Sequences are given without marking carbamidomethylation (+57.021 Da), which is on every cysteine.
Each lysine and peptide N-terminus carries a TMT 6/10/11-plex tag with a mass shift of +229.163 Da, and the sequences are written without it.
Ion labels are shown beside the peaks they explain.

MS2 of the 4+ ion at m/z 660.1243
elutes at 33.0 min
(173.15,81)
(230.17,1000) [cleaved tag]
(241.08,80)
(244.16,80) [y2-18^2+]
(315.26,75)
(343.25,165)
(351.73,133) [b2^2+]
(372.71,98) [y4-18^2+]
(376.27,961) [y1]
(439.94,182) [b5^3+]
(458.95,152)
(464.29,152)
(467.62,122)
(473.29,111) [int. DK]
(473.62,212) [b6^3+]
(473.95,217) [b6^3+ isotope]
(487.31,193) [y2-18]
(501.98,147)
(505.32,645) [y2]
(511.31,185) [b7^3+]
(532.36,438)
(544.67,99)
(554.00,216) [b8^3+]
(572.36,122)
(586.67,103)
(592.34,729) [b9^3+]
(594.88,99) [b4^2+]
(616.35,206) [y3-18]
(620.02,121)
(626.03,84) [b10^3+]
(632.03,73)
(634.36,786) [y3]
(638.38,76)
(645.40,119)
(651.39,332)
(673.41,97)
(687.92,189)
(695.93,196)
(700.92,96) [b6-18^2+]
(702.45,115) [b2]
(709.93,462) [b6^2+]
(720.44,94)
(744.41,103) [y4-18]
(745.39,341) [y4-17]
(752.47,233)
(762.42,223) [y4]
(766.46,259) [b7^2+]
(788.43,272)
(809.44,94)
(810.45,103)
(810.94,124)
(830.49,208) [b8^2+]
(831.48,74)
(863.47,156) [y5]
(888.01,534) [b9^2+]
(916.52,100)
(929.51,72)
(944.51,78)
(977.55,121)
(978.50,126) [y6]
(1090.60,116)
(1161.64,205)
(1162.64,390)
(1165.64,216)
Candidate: KDKEETIQDTQEEK - 0.99
Formula: C102[13C]16H197N23[15N]4O39
Calculated mass: 2636.4680 Da
Explained intensity: 63%
Cleavages seen: 11 of 13
From protein: Band 4.1-like protein 2 (Epb41l2, O70318)
Protein positions: 164-177
Organism: Mus musculus
Order not shown by the fragments: K1-D2, K3-E4

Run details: Organisms in this study: Homo sapiens and Mus musculus. Sample conditions: method: TMT isobaric labelling, high pH reversed-phase fractionation, nanoLC-MS/MS DDA; fraction: fraction 11. Digestion of the proteins employed trypsin. Fragmentation technique: HCD.